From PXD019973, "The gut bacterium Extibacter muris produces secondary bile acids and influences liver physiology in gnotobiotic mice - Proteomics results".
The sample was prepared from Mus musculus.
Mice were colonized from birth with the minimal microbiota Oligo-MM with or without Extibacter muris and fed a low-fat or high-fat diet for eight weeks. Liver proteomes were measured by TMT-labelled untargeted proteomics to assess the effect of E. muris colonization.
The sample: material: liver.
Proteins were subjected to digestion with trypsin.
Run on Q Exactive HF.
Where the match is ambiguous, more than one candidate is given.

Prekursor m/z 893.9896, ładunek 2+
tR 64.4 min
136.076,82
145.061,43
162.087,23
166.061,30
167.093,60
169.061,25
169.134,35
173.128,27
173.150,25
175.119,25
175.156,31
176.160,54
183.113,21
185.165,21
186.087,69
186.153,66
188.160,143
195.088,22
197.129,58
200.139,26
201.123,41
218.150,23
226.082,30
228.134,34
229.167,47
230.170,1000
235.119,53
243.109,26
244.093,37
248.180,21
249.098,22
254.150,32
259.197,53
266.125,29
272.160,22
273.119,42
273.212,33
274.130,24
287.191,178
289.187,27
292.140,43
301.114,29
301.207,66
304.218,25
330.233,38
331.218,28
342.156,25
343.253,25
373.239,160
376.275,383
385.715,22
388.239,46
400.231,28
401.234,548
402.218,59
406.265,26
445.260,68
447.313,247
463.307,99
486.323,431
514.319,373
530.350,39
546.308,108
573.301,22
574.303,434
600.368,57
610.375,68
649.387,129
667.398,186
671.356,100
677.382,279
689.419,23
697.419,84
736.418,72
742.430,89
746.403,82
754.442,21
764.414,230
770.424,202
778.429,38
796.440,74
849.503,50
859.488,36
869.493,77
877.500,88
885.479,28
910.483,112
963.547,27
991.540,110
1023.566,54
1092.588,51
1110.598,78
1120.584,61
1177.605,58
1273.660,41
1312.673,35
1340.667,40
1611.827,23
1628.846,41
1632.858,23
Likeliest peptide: (+229.16)-GNIYSLNEGYAK(+229.16)
Conf.: 99%
Modified residues: a TMT 6/10/11-plex tag on the N-terminus and a TMT 6/10/11-plex tag on K12
Chemical formula: C75[13C]8H129N17[15N]2O24
Explained intensity: 65%
Backbone bonds with an ion: 11 of 11
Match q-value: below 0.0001
Precursor neutral mass: 1785.965 Da
Order not shown by the fragments: none
Assigned peaks:
y1+ +K(+229.16) 376.275
y2+ +A 447.313
y3+ +Y 610.375
y4+ +G 667.398
y5+ +E 796.440
y6+ +N 910.483
y7+ +L 1023.566
y8+ +S 1110.598
y9+ +Y 1273.660
b1+ +(+229.16)-G 287.191
b2+ +N 401.234
b3+ +I 514.319
b4+ +Y 677.382
b5+ +S 764.414
b6+ +L 877.500
b7+ +N 991.540
b8+ +E 1120.584
b9+ +G 1177.605
b10+ +Y 1340.667
y4-H2O+ 649.387
y5-H2O+ 778.429
y8-H2O+ 1092.588
b5-H2O+ 746.403
b6-H2O+ 859.488
a1+ 259.197
a2+ 373.239
a3+ 486.323
a5+ 736.418
a6+ 849.503
a7+ 963.547
a10+ 1312.673
precursor-NH3++ 885.479
internal SL-CO 173.128
internal SL-H2O 183.113
internal NI-CO 200.139
internal SL 201.123
internal NE-H2O 226.082
internal NI 228.134
internal NE 244.093
internal NEG 301.114
Imm-Y 136.076
whole tag 230.170